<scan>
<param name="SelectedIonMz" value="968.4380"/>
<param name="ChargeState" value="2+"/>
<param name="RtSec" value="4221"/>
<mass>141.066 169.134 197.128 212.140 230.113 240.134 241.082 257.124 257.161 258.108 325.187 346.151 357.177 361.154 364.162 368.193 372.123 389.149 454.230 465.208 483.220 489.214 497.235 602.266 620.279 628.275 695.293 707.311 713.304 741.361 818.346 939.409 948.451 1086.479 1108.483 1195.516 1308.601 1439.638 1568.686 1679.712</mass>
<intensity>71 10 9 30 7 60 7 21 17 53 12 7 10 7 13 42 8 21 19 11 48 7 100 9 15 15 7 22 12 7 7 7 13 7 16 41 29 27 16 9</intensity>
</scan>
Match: (+43.01)-PVQEMLSC(+57.02)LQSHPEHT
Confidence in the match: 99%
Modified residues: carbamylation on the N-terminus and carbamidomethylation on C8 | Elemental formula: C80H126N24O28S2 | Backbone bonds with an ion: 12 of 15 | Protein: Glycerol-3-phosphate dehydrogenase 1-like protein (GPD1L, Q8N335) | Taxon: Homo sapiens | Order not fixed by the main ion series: L9-Q10, P13-E14, H15-T16
Fragment annotation:
497.235	b4
141.066	b1
240.134	b2
258.108	int QE
483.220	y4
368.193	b3
1195.516	y10
212.140	a2
1308.601	y11
1439.638	y12
707.311	y6
389.149	int QEM
257.124	y2
1568.686	y13
1108.483	y9
628.275	b5
620.279	y5
364.162	int HPE
948.451	y8
465.208	y4-H2O
357.177	int VQE
602.266	y5-H2O
1679.712	y14-NH3
230.113	int QE-CO
818.346	y7-NH3
741.361	b6
361.154	int LSC(+57.02)
346.151	int HPE-H2O
489.214	int SC(+57.02)LQ

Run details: Organism: Homo sapiens. Tandem mass spectra were obtained by HCD.